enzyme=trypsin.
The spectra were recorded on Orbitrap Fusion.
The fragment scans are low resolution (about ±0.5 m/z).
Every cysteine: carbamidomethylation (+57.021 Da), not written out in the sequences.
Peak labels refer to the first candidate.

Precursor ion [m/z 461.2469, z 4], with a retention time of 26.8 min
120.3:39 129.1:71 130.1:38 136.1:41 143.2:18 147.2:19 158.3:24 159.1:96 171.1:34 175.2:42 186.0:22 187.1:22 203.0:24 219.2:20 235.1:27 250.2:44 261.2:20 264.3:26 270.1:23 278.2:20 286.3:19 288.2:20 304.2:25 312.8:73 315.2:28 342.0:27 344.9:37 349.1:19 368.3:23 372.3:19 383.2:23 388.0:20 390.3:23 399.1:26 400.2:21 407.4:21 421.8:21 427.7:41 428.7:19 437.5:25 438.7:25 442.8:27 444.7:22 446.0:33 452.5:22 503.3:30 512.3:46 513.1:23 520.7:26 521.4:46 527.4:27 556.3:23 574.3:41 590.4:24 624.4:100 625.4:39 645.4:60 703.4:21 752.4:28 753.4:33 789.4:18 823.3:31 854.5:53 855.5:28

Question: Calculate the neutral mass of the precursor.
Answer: 1840.958 Da, i.e. (m/z − 1.00728) × 4.

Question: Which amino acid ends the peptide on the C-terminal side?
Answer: Arginine, written R.

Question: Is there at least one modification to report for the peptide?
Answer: No.

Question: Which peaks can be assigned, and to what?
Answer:
y1 175.2
y3 390.3
y4 527.4
y4 2+ 264.3
y5 624.4
y5 2+ 312.8
y6 753.4
y7 854.5
y7 2+ 427.7
b5 556.3
b6 703.4
y3-H2O 372.3
imm(F) 120.3
imm(W) 159.1
y5 M+1 625.4
y7 M+1 855.5

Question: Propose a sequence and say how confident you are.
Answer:
1) LKNAEFVWTEPHSKR, 99%